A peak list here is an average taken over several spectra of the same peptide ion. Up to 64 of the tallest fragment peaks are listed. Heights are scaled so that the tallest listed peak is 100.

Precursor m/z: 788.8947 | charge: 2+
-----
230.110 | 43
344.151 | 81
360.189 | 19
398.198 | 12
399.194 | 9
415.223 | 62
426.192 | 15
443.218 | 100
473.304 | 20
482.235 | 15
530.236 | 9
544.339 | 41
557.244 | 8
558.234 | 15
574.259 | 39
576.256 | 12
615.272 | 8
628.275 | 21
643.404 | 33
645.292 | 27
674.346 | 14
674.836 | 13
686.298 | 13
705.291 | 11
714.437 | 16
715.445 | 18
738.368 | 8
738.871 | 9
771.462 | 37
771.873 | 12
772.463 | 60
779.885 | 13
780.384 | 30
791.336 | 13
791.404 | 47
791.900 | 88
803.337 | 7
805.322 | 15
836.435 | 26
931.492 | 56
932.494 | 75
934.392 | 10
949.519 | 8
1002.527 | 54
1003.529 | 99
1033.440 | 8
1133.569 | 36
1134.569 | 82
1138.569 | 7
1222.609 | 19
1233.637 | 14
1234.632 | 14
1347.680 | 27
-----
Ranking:
1. TQNVMAC[+57.0215]GAVAN[+0.9840]IVK (prob. 0.98)
Chemical formula: C65H113N19O22S2 | Monoisotopic mass: 1575.7749 Da | Explained intensity: 53% | Stretches of unproven order: A9-K15
Assignments: {"b4": 443.22, "y10": 1003.53, "y11": 1134.57, "b3": 344.15, "y9": 932.49, "y8": 772.46, "b2": 230.11, "b5": 574.26, "precursor-NH3 2+": 780.38, "y13": 1347.68, "b6": 645.29, "b6-NH3": 628.28, "y7": 715.45, "b4-NH3": 426.19, "b7": 805.32, "y12 isotope": 1234.63, "y13 2+": 674.35, "y12": 1233.64, "precursor-H2O 2+": 779.89, "y13 2+ isotope": 674.84, "y14 2+ isotope": 738.87, "y14 2+": 738.37, "b5-NH3": 557.24}

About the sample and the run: Organism: Zea mays. The experiment used CID for fragmentation.